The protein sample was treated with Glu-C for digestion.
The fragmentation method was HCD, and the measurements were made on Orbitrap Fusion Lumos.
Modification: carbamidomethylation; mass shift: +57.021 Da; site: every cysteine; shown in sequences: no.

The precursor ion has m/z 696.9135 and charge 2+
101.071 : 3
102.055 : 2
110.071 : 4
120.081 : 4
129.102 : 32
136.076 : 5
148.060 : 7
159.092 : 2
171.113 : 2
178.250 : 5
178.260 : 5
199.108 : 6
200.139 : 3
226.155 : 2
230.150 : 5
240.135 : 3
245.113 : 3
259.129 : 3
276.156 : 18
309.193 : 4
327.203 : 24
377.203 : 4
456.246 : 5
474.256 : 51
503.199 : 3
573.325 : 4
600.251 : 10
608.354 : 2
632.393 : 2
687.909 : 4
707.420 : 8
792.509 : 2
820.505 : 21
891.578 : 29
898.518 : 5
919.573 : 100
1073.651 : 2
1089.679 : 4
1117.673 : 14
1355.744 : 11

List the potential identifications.
- [Gln->pyro-Glu]-QAVRGLVLVPTKE | 99%

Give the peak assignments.
148.060 = y1, 276.156 = y2, 377.203 = y3, 474.256 = y4, 573.325 = y5, 608.354 = b6, 707.420 = b7, 820.505 = b8, 919.573 = b9, 1117.673 = b11, 259.129 = y2-NH3, 456.246 = y4-H2O, 632.393 = y12-H2O++, 792.509 = a8, 891.578 = a9, 1089.679 = a11, 687.909 = precursor-H2O++, 171.113 = int. AV, 199.108 = int. PT, 230.150 = int. TK, 309.193 = int. PTK-H2O, 327.203 = int. PTK, 101.071 = imm. Q, 102.055 = imm. E

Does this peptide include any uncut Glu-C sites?
No, none.

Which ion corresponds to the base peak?
m/z 919.573, ion b9, the first 9 residues (QAVRGLVLV), charge 1+.